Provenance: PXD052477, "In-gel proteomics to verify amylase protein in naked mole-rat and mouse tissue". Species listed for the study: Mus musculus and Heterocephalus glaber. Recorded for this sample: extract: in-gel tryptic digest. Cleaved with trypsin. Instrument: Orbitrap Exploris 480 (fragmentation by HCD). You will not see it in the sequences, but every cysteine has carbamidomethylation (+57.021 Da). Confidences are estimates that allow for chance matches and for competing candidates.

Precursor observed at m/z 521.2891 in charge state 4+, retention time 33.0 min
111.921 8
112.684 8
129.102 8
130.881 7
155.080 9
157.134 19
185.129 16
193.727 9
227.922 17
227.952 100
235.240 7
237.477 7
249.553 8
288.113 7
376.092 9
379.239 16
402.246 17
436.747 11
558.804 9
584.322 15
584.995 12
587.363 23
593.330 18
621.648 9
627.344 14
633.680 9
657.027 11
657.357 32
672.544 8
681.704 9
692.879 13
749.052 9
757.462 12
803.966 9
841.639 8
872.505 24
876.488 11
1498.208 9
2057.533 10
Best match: IAEQQKAQAEIDGLGKGVAR
Certainty: 0.90
Formula: C88H152N28O30
Share of listed intensity explained: 43%
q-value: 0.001
Protein match: Plectin (LOC101703656, A0AAX6S7T2)
Protein positions: 1954-1973
Taxon: Heterocephalus glaber
Annotated peaks:
- 402.25: y4
- 587.36: y6
- 757.46: y8
- 379.24: y8(2+)
- 872.51: y9
- 436.75: y9(2+)
- 593.33: y12(2+)
- 657.36: y13(2+)
- 692.88: y14(2+)
- 657.03: y19(3+)
- 185.13: b2
- 584.32: y12-H2O(2+)
- 876.49: y17-NH3(2+)
- 157.13: a2